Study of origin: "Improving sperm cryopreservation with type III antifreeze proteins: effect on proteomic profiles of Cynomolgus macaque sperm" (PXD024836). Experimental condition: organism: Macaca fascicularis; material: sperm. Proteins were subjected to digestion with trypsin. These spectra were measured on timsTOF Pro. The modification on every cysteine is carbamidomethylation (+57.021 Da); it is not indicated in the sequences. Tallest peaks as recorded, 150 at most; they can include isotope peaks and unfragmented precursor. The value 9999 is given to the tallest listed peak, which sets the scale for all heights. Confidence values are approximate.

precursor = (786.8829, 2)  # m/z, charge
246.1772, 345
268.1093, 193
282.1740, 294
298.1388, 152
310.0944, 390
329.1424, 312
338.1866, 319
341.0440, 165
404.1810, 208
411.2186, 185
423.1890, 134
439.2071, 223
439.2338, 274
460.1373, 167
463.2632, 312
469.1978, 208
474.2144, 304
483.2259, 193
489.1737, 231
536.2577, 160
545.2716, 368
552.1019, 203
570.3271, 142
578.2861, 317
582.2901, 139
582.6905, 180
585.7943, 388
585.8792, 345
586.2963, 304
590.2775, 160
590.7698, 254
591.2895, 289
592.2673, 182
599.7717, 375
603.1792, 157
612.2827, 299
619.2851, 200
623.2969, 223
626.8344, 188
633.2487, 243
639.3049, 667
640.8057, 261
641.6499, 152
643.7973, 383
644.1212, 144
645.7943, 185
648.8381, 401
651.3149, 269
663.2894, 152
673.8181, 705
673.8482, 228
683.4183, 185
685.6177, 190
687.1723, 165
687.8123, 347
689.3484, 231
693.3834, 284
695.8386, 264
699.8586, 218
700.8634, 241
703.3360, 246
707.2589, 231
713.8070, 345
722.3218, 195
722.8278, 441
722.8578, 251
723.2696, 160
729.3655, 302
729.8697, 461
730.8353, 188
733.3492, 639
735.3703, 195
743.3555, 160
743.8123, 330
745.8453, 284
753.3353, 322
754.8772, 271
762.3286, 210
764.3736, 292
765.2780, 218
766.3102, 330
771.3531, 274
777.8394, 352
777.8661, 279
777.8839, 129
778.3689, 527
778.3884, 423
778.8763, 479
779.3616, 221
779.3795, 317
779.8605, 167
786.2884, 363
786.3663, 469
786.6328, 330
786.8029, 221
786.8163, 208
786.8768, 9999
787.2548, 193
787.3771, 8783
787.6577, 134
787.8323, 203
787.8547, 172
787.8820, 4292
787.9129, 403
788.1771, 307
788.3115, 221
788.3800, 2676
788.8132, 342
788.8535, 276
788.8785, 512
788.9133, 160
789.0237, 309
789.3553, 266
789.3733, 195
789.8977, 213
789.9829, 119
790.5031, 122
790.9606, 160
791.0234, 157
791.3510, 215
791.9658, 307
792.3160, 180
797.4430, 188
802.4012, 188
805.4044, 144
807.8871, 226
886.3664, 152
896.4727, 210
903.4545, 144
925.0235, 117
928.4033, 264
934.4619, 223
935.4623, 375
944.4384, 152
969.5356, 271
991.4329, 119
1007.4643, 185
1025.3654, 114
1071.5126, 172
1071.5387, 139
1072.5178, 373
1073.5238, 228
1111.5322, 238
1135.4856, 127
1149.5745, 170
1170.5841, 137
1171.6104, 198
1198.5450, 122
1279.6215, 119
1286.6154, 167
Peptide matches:
  SSLDVHEETISVEK: possible, 45%
Measured neutral mass: 1571.751 Da
Peaks accounted for:
536.2577 y9^2+
585.7943 y10^2+
586.2963 y10^2+ isotope
590.7698 b11-H2O^2+
599.7717 b11^2+
639.3049 b6
699.8586 y12^2+
743.3555 y13^2+
777.8839 prec-H2O^2+
778.3689 prec-NH3^2+
778.8763 prec-NH3^2+ isotope
779.3795 prec-NH3^2+ 2nd isotope
786.8768 prec^2+
787.3771 prec^2+ isotope
934.4619 y8
1071.5126 y9
1111.5322 b10
1170.5841 y10
1198.5450 b11
1279.6215 b12-H2O